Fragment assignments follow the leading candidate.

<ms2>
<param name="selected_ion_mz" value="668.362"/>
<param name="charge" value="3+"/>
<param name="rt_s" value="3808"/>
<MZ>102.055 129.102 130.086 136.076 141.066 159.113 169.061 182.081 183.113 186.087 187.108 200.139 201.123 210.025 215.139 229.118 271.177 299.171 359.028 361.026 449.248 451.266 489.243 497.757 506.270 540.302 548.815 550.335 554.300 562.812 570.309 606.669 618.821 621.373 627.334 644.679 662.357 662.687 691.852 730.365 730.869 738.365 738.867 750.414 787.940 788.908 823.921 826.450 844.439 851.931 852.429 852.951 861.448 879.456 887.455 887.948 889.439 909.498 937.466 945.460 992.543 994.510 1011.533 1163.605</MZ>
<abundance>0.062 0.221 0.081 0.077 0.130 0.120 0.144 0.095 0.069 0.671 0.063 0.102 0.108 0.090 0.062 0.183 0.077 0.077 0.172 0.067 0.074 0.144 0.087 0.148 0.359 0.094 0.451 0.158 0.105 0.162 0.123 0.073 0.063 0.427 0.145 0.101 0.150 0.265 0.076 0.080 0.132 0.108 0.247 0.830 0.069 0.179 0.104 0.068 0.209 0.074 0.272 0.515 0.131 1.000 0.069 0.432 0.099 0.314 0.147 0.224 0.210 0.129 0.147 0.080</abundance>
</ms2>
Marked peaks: 879.46 y7, 750.41 y6, 186.09 b2, 852.95 y14^2, 621.37 y5, 506.27 b9^2, 909.50 y15^2, 662.69 precursor-NH3^3, 992.54 y8, 844.44 y14-NH3^2, 788.91 y13^2, 562.81 b10^2, 550.34 y4, 662.36 precursor-H2O^3, 497.76 b9-NH3^2, 1011.53 b9, 627.33 b11^2, 451.27 y3, 169.06 b2-NH3, 861.45 y7-H2O, 994.51 b9-NH3, 554.30 b10-NH3^2, 644.68 y16^3, 182.08 y1, 1163.61 y10, 136.08 Imm-Y, 271.18 a3, 299.17 b3, 691.85 b12^2, 449.25 b8^2, 606.67 y15^3, 618.82 b11-NH3^2, 102.06 Imm-E
Proposed sequence: ANIKREQGNIEEAVRLY
Probability: 99%
Other candidates: none found
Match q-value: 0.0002
Protein match: UDP-N-acetylglucosamine--peptide N-acetylglucosaminyltransferase 110 kDa subunit (OGT, O15294)
Location: 334-350
Species: Homo sapiens
Neutral mass: 2002.064 Da
Residues the ladder does not order: R5-Q7, R15-L16

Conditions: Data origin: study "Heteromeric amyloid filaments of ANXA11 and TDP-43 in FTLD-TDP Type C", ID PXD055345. The biological material was derived from Homo sapiens. Sample details: material: prefrontal cortex, sarkosyl-insoluble filament extract; clinical group: FTLD-TDP type C; extract: sarkosyl-insoluble, chymotrypsin digest; fraction: 3. Digestion: chymotrypsin. Note that the data were acquired on Q Exactive Plus with HCD fragmentation.